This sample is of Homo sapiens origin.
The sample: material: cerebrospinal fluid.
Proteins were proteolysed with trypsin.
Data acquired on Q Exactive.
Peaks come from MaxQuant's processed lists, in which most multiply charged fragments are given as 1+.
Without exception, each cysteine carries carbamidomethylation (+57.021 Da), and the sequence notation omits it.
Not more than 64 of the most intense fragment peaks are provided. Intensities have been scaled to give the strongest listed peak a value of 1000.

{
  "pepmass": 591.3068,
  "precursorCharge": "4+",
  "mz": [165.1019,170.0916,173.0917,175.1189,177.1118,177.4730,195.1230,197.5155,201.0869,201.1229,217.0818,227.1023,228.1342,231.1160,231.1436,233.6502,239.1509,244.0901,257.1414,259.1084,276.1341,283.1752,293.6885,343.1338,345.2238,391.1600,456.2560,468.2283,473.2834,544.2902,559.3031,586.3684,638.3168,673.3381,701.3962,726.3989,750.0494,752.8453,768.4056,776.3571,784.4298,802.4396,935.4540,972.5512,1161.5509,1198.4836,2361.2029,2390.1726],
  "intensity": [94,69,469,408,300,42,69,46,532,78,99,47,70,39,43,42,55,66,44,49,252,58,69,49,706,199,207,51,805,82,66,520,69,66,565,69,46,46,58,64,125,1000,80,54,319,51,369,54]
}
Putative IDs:
1) AEFQDALEKLNMGITDLQGLR 0.90
PTMs: none; Theoretical neutral mass: 2361.1998 Da; Error: -0.7 ppm
Assigned peaks:
- y1, 175.1189
- y3, 345.2238
- y4, 473.2834
- y5, 586.3684
- y5++, 293.6885
- y6, 701.3962
- y7, 802.4396
- y9, 972.5512
- b2, 201.0869
- y4-NH3, 456.2560
- y7-H2O, 784.4298
- a2, 173.0917
- TD internal, 217.0818
- LN internal, 228.1342
- FQ internal, 276.1341
- FQD internal, 391.1600